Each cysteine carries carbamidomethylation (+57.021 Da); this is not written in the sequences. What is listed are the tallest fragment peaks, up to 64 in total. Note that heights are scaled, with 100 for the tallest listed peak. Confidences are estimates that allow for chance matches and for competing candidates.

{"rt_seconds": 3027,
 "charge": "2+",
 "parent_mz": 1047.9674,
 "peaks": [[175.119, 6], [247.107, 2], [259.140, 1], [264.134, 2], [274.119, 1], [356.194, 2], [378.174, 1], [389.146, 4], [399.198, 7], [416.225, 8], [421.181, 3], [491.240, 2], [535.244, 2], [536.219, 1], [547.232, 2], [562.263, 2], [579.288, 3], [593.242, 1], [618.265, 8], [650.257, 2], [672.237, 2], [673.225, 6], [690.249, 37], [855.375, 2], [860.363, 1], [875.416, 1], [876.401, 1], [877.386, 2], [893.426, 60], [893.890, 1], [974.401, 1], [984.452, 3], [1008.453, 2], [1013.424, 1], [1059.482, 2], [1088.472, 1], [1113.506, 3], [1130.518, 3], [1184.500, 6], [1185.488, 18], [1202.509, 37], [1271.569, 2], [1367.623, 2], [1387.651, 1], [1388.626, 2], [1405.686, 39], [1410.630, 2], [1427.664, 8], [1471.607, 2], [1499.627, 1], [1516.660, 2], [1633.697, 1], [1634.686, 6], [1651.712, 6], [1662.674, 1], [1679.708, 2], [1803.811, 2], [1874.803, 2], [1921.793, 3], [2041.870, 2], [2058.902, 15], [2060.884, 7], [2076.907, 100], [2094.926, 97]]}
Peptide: QYNFDGLNLDWQYPGSR, carrying a sodium ion in place of a proton (+21.982 Da) at an undetermined site
How sure: fairly high, 90%
Neutral mass: 2093.920 Da
Annotation:
175.119	y1+
264.134	a2+
274.119	b2-H2O+
378.174	a3+
389.146	b3-NH3+
399.198	y4-NH3+
416.225	y4+
536.219	b4-NH3+
562.263	y5-NH3+
579.288	y5+
672.237	b5-H2O+
673.225	b5-NH3+
690.249	b5+
860.363	b7+
875.416	y7-H2O+
876.401	y7-NH3+
893.426	y7+
893.890	y15-NH3++
974.401	b8+
1008.453	y8+
1184.500	b10-H2O+
1185.488	b10-NH3+
1202.509	b10+
1405.686	y12+
1499.627	b12-NH3+
1516.660	b12+
1651.712	a13+
1662.674	b13-NH3+
1679.708	b13+
1803.811	y15+
2094.926	precursor+

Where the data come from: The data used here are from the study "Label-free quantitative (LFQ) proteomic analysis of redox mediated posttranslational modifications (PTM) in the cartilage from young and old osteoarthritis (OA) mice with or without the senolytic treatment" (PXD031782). Taxonomy: Mus musculus. Sample details: strain: C57BL/6; material: knee joint cartilage; health: osteoarthritis (anterior cruciate ligament transection). Digestion was done with trypsin. Tandem mass spectra were obtained on Q Exactive HF.